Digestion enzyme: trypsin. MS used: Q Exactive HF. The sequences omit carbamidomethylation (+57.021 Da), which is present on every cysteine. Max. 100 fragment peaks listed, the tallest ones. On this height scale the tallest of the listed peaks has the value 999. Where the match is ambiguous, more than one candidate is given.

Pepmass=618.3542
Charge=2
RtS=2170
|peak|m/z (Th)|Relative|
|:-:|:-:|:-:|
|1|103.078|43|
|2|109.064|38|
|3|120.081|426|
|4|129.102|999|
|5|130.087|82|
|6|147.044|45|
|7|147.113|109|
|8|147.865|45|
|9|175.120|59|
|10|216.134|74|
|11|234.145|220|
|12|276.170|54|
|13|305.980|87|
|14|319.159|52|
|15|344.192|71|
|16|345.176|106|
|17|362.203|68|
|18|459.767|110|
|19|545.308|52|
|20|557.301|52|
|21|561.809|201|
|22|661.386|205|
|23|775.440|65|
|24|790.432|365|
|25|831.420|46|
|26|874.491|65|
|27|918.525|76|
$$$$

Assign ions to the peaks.
147.113 [y1 +K], 234.145 [y2 +S], 362.203 [y3 +Q], 661.386 [y6 +SLV], 790.432 [y7 +E], 918.525 [y8 +K], 459.767 [y8(2+)], 561.809 [y10(2+) +GF], 775.440 [b7], 129.102 [y1-H2O], 130.087 [y1-NH3], 216.134 [y2-H2O], 344.192 [y3-H2O], 345.176 [y3-NH3], 276.170 [internal FK], 120.081 [Imm-F]

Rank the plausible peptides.
1) LGFKESLVQSK 99%

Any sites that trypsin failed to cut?
missed=1; after K4.

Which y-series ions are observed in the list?
y1, y2, y3, y6, y7, y8 and y10.

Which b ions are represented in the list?
b7.